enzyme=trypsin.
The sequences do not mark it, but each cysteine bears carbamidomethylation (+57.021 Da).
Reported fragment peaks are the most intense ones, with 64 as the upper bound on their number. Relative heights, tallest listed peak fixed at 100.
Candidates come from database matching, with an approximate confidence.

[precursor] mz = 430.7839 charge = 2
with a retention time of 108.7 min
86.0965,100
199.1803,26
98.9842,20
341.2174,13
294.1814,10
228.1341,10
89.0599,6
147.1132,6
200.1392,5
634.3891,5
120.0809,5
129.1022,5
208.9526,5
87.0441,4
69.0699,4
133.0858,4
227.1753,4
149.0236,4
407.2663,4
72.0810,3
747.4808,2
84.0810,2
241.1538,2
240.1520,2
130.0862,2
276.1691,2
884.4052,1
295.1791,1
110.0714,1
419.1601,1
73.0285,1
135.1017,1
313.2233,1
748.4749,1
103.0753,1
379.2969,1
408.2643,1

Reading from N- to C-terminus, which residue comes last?
Lysine, K.

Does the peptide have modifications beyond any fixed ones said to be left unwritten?
None.

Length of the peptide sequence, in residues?
The peptide is 7 residues long.

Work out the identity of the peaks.
86.10 imm(L/I); 199.18 a2; 341.22 b3; 294.18 y2; 228.13 IN internal; 147.11 y1; 200.14 IN-CO internal; 634.39 y5; 120.08 imm(F); 129.10 y1-H2O; 227.18 b2; 407.27 y3; 747.48 y6; 84.08 imm(K-NH3); 130.09 y1-NH3; 276.17 y2-H2O; 313.22 a3

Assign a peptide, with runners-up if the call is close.
- IINLLFK, 85%
- LLNLLFK, 5%

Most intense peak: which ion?
Assignment for m/z 86.0965: imm(L/I), i.e. the immonium ion of leucine or isoleucine.